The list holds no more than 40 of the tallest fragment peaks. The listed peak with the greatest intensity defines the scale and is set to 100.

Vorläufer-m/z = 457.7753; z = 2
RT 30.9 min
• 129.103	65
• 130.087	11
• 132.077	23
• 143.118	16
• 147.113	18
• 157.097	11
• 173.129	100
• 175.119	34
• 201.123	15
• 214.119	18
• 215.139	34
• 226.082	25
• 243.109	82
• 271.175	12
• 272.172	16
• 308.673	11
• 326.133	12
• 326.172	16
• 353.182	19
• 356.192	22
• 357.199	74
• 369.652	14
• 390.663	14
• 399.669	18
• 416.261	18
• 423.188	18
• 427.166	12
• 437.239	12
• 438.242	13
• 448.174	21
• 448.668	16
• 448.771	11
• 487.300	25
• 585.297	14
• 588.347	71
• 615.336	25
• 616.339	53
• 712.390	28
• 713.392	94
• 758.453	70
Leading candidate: GVGLTAAVAR, almost certain
Formula: C39H71N13O12; Calculated mass: 913.5345 Da; Share of listed intensity explained: 27%; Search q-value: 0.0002; Stretches of unproven order: G1-V2, A7-A9
Matched peaks:
175.119 → y1
416.261 → y4
487.300 → y5
588.347 → y6
758.453 → y8
157.097 → b2
214.119 → b3
129.103 → a2
448.771 → parent-H2O^2

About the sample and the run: Material from Moorella thermoacetica ATCC 39073 was analysed. Experimental condition: strain: ATCC 39073. The proteins underwent trypsin digestion. The mass spectrometer used was Orbitrap Fusion Lumos, with HCD as the fragmentation method.